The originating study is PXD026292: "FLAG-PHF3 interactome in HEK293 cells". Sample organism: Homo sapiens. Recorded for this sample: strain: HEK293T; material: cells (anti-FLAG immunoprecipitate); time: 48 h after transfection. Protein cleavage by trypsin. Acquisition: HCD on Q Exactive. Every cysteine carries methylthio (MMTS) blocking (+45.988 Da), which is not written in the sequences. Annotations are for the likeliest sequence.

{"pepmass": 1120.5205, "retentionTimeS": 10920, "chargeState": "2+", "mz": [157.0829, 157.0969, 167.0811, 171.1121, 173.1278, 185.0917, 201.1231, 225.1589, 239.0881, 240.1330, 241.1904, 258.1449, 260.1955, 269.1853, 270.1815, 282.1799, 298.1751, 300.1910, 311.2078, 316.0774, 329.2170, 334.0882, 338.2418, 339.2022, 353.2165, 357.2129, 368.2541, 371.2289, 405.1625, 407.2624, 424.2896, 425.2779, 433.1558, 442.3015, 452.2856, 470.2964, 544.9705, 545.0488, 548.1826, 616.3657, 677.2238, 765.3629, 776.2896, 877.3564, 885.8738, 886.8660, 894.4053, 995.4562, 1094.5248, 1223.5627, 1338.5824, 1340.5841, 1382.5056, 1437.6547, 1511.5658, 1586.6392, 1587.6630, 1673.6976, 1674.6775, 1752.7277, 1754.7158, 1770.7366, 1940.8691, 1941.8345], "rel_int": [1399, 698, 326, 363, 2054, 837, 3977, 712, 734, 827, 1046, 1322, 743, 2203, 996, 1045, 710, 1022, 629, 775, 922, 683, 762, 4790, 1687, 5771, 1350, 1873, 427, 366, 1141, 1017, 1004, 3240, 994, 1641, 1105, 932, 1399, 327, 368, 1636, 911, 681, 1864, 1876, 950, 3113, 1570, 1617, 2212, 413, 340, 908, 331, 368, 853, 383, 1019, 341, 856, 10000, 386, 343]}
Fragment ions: y2 = 260.20 | y5 = 616.37 | y6 = 765.36 | y7 = 894.41 | y8 = 995.46 | y9 = 1094.52 | y10 = 1223.56 | y11 = 1338.58 | y12 = 1437.65 | y14 = 1673.70 | y15 = 1770.74 | y15^2 = 885.87 | b2 = 201.12 | b3 = 300.19 | b4 = 357.21 | b5 = 470.30 | y3-H2O = 371.23 | y15-H2O = 1752.73 | y15-NH3^2 = 877.36 | b3-H2O = 282.18 | b4-H2O = 339.20 | b5-H2O = 452.29 | a2 = 173.13 | a4 = 329.22 | a5 = 442.30 | int VG = 157.10 | int PS-H2O = 167.08 | int GL = 171.11 | int PS = 185.09 | int LVG = 270.18 | int LPS = 298.18 | int PSC-H2O = 316.08 | int PSC = 334.09 | int PSCV = 433.16 | int PSCVD = 548.18 | int PSCVDE = 677.22
Call: SLVGLPSCVDEVTECNLELK [0.99]
Error: +0.9 ppm
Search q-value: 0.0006
Species: Homo sapiens
Neutral mass: 2239.026 Da
Order taken from the database: S1-L2, S7-C8, N16-E18, L19-K20